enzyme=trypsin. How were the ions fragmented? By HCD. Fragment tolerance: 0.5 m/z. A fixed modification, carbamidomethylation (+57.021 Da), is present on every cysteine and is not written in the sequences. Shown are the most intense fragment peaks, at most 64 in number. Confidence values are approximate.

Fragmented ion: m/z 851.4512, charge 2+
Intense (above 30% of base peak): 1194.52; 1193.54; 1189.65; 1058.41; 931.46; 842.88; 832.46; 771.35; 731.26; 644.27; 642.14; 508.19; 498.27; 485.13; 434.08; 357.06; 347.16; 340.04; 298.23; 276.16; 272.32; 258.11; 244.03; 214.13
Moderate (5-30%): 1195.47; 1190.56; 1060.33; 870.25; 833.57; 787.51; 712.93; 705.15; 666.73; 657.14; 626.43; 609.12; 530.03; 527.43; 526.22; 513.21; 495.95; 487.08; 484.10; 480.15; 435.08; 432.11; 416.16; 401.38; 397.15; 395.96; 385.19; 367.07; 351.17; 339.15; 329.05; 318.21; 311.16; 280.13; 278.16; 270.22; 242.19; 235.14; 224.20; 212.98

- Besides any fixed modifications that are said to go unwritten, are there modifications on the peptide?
  No reportable modification.

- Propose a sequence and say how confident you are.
  KIDGVEEVTSPLSAEK, confident

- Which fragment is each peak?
  644.27 (y6) | 434.08 (y4) | 731.26 (y7) | 832.46 (y8) | 347.16 (y3) | 931.46 (y9) | 1189.65 (y11) | 340.04 (b3-NH3) | 357.06 (b3) | 276.16 (y2) | 1058.41 (b10) | 214.13 (a2) | 771.35 (b7) | 642.14 (b6) | 513.21 (b5) | 224.20 (b2-H2O) | 435.08 (y4+i) | 242.19 (b2) | 1190.56 (y11+i) | 1060.33 (y10) | 787.51 (y15(2+)) | 870.25 (b8) | 397.15 (b4-NH3) | 833.57 (y8+i) | 329.05 (a3 or y3-H2O) | 416.16 (y4-H2O) | 339.15 (b3-H2O)